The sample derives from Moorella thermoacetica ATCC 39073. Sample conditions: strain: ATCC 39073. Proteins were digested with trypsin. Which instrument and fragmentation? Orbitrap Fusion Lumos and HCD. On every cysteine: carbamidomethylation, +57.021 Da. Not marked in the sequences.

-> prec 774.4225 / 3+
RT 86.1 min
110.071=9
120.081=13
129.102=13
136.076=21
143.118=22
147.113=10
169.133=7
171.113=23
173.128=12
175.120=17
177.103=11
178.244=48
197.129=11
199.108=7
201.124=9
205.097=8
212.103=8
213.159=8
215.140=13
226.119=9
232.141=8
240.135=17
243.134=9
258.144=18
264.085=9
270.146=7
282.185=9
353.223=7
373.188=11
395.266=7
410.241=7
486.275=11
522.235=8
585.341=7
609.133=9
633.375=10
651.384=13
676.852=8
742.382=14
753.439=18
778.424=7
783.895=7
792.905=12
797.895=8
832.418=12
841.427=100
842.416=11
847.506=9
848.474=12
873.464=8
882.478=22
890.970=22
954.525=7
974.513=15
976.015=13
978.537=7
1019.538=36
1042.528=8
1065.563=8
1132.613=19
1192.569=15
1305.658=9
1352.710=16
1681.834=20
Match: GLSIGLVPTMGYLHEGHLSLAR 0.99
Molecular formula: C104H169N29O29S
Calculated monoisotopic mass: 2320.2362 Da
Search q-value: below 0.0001
Assigned peaks: imm. H = 110.071, imm. Y = 136.076, a2 = 143.118, internal VP-CO = 169.133, b2 = 171.113, internal LS-CO = 173.128, y1 = 175.120, internal VP = 197.129, internal PT = 199.108, internal LS = 201.124, internal LV = 213.159, b3-H2O = 240.135, b3 = 258.144, b4-H2O = 353.223, b5-H2O = 410.241, y12^2+ = 676.852, y13^2+ = 742.382, y7 = 753.439, y14-H2O^2+ = 783.895, y14^2+ = 792.905, y15-H2O^2+ = 832.418, y15^2+ = 841.427, y8 = 882.478, y16^2+ = 890.970, y18^2+ = 976.015, y9 = 1019.538, y10 = 1132.613, y12 = 1352.710, y15 = 1681.834